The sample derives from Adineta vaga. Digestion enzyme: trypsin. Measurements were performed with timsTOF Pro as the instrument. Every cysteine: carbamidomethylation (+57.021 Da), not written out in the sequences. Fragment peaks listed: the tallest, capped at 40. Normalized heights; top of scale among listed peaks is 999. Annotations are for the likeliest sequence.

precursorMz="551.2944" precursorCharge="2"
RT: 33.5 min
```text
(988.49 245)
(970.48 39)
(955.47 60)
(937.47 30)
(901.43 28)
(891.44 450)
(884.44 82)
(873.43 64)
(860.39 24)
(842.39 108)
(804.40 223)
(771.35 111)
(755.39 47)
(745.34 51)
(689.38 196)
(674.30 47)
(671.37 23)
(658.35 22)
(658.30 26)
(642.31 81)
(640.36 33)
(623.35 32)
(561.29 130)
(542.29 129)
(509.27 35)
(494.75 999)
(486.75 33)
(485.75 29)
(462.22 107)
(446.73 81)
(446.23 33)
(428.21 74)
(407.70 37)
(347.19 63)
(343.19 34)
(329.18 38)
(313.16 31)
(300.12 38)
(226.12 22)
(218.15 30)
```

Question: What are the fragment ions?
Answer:
218.15 → y2
347.19 → y3
462.22 → y4
561.29 → y5
689.38 → y6
804.40 → y7
891.44 → y8
446.23 → y8²⁺
988.49 → y9
494.75 → y9²⁺
640.36 → b6
755.39 → b7
884.44 → b8
955.47 → b9
329.18 → y3-H2O
671.37 → y6-H2O
873.43 → y8-H2O
970.48 → y9-H2O
485.75 → y9-H2O²⁺
937.47 → b9-H2O
542.29 → precursor-H2O²⁺
300.12 → int. PSD
428.21 → int. PSDK
642.31 → int. PSDKVD

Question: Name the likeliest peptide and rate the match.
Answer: LPSDKVDEAK
Confidence in the match: 0.99

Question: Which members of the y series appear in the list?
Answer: y2, y3, y4, y5, y6, y7, y8 and y9.

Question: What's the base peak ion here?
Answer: Peak at m/z 494.75, assigned y9²⁺: the last 9 residues (PSDKVDEAK), charge 2+.

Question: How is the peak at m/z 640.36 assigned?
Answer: The peak at m/z 640.36 comes from b6, that is, the first 6 residues (LPSDKV), charge 1+.